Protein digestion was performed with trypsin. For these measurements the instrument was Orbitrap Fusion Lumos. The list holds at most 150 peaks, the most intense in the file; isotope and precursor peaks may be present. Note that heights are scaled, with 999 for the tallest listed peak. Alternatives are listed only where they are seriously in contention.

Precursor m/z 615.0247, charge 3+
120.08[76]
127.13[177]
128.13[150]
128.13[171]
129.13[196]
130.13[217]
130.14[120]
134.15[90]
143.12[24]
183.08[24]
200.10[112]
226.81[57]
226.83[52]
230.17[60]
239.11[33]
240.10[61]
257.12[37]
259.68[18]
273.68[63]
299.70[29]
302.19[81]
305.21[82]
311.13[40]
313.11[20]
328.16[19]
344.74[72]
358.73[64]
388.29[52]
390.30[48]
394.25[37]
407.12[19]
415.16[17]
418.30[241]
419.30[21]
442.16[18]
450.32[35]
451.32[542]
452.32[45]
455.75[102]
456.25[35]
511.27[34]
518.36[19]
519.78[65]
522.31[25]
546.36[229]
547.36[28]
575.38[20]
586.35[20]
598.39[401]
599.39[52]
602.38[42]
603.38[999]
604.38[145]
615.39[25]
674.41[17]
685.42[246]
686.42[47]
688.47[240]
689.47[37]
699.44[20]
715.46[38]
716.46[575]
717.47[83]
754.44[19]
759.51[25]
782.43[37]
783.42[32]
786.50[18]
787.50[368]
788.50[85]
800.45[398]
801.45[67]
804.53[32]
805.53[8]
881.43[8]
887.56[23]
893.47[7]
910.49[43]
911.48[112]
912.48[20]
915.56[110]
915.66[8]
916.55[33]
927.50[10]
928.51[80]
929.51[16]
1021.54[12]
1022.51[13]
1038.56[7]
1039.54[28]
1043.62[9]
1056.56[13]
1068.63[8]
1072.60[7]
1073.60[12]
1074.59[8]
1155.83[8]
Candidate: [TMTpro]-LQGIAQQN[Deamidated]SFK[TMTpro]
ID confidence: firm, 99%
PTMs: a TMTpro tag on the N-terminus, deamidation on N8 and a TMTpro tag on K11
Formula: C70[13C]14H137N17[15N]4O24
Calculated mass: 1842.0496 Da
Mass error: +1.4 ppm
Matched intensity: 86%
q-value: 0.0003
Neutral mass: 1842.052 Da
Order not fixed by the main ion series: none
Interpreted peaks: 120.08 [imm(F)], 127.13 [reporter], 128.13 [reporter], 128.13 [reporter], 129.13 [reporter], 130.13 [reporter], 130.14 [reporter], 134.15 [reporter], 200.10 [internal AQ], 257.12 [internal QQ], 299.70 [y2 2+], 305.21 [tag ion], 328.16 [internal AQQ], 390.30 [a1], 418.30 [b1], 419.30 [b1 isotope], 451.32 [y1], 452.32 [y1 isotope], 455.75 [y5-H2O 2+], 456.25 [y5-H2O 2+ isotope], 518.36 [a2], 519.78 [y6-H2O 2+], 546.36 [b2], 547.36 [b2 isotope], 575.38 [a3], 586.35 [b3-NH3], 598.39 [y2], 599.39 [y2 isotope], 603.38 [b3], 604.38 [b3 isotope], 685.42 [y3], 686.42 [y3 isotope], 688.47 [a4], 689.47 [a4 isotope], 699.44 [b4-NH3], 716.46 [b4], 717.47 [b4 isotope], 759.51 [a5], 782.43 [y4-H2O], 783.42 [y4-NH3], 787.50 [b5], 788.50 [b5 isotope], 800.45 [y4], 801.45 [y4 isotope], 887.56 [a6], 910.49 [y5-H2O], 911.48 [y5-NH3], 912.48 [y5-NH3 isotope], 915.56 [b6], 916.55 [b6 isotope], 928.51 [y5], 929.51 [y5 isotope], 1038.56 [y6-H2O], 1039.54 [y6-NH3], 1043.62 [b7], 1056.56 [y6]